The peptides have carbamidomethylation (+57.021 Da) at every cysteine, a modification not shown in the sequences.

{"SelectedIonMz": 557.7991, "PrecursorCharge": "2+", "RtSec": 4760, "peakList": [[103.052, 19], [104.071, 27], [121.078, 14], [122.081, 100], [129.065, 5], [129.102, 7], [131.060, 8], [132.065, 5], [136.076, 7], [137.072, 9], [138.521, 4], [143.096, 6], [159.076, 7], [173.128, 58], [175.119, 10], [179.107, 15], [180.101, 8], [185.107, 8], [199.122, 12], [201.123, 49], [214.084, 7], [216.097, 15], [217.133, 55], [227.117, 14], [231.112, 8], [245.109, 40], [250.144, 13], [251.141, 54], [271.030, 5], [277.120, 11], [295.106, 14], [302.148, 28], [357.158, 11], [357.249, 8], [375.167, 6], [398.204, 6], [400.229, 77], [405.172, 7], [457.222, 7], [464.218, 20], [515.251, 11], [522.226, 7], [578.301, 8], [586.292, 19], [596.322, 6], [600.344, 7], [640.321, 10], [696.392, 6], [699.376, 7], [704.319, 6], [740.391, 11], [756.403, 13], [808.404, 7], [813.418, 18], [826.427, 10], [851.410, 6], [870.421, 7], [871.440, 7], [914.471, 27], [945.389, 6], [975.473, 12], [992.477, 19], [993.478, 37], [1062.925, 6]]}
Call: SLTGGLADPQR (prob. 99%)
Elemental formula: C46H79N15O17; Share of listed intensity explained: 30%; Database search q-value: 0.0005; Protein's organism: Physcomitrium patens; Neutral mass: 1113.584 Da; Order not shown by the fragments: S1-L2, P9-Q10
Peaks accounted for: a2 173.128; y1 175.119; b2 201.123; int TGG 216.097; b5-H2O 398.204; y3 400.229; y4 515.251; y5 586.292; b7 600.344; y6 699.376; y7 756.403; y8 813.418; y9 914.471

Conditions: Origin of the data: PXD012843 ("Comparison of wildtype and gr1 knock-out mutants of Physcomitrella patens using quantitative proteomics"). Species of origin: Physcomitrium patens. Recorded for this sample: material: protonema; treatment: high light; time: 1 h; mixed genotypes: wild type background (plastid roGFP2 sensor line) and gr1 knockout. Proteolysis: trypsin. Peptides were fragmented with HCD and the spectra were recorded on Q Exactive.